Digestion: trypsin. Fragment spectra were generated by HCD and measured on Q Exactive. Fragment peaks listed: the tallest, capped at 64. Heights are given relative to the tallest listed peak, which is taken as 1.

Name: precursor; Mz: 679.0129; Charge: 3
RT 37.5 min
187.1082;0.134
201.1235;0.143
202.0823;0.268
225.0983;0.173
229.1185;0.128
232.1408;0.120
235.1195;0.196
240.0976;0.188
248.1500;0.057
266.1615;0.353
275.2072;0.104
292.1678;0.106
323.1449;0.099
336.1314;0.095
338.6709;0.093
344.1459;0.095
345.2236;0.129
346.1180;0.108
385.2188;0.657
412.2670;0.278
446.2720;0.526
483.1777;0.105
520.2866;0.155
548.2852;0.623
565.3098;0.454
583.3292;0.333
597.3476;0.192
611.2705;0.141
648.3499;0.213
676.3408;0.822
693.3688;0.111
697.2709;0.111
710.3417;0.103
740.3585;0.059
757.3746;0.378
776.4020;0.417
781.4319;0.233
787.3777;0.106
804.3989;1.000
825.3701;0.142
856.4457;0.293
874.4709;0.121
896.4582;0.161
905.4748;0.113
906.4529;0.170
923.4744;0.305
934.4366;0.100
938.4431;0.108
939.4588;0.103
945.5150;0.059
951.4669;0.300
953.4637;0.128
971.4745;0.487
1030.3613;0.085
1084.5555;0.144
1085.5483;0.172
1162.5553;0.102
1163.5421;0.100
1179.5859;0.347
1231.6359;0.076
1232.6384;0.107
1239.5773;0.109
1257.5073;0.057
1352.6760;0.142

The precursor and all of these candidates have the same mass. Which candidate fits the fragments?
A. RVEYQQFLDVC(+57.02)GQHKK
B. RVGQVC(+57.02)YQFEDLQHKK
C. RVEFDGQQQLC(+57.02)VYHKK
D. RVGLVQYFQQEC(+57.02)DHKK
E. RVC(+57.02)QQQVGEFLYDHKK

A, sequence RVEYQQFLDVC(+57.02)GQHKK.

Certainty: almost certain
Labelled peaks: y2 = 275.2072 | y3 = 412.2670 | y5 = 597.3476 | y6 = 757.3746 | y7 = 856.4457 | y8 = 971.4745 | y9 = 1084.5555 | y10 = 1231.6359 | b3 = 385.2188 | b4 = 548.2852 | b5 = 676.3408 | b5++ = 338.6709 | b6 = 804.3989 | b7 = 951.4669 | b9 = 1179.5859 | y8-H2O = 953.4637 | b6-NH3 = 787.3777 | b7-NH3 = 934.4366 | b9-NH3 = 1162.5553 | a4 = 520.2866 | a5 = 648.3499 | a6 = 776.4020 | a7 = 923.4744 | int. VE-CO = 201.1235 | int. VE = 229.1185 | int. HK = 266.1615 | int. GQH = 323.1449 | int. C(+57.02)GQ = 346.1180 | int. C(+57.02)GQH = 483.1777 | y10 iso1 = 1232.6384